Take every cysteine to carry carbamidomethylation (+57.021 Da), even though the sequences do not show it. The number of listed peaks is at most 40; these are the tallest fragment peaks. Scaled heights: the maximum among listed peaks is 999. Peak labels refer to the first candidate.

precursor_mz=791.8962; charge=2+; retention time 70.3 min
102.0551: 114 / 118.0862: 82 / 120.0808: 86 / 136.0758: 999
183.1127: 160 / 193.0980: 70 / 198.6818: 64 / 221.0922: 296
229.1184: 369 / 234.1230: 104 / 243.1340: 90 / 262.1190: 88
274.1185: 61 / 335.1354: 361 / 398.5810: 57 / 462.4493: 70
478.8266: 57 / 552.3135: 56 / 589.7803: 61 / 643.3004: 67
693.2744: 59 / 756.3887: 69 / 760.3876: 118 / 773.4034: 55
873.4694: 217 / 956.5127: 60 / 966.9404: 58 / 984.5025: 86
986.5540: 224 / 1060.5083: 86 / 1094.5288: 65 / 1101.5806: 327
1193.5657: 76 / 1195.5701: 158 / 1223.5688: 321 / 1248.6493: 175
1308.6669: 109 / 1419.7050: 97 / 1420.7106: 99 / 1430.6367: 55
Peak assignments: 102.06 is imm. E, 118.09 is y1+, 120.08 is imm. F, 136.08 is imm. Y, 193.10 is a2+, 221.09 is b2+, 229.12 is y2-H2O+, 234.12 is NF-CO internal, 243.13 is EL internal, 262.12 is NF internal, 335.14 is b3+, 760.39 is y6+, 873.47 is y7+, 986.55 is y8+, 1094.53 is b9+, 1101.58 is y9+, 1195.57 is a10+, 1223.57 is b10+, 1248.65 is y10+, 1419.71 is y12+, 1420.71 is y12+ isotope
Match: YGNFDILRDELEV
Match confidence: 99%
Modified residues: none
Bonds covered: 10 of 12
From protein: Neprilysin (MME, P08473)
Organism: Homo sapiens
Measured neutral mass: 1581.778 Da
Order not shown by the fragments: R8-D9, L11-E12

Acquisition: Species of origin: Homo sapiens. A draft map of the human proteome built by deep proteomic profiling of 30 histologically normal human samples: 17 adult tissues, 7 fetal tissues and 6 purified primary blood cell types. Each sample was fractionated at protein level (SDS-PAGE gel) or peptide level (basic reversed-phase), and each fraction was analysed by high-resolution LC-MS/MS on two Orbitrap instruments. The sample: clinical group: histologically normal; time: adult; material: kidney; extract: basic reversed-phase peptide fractionation; method: basic reversed-phase fractionation, LTQ Orbitrap Velos; fraction: 08. Fragmented using HCD.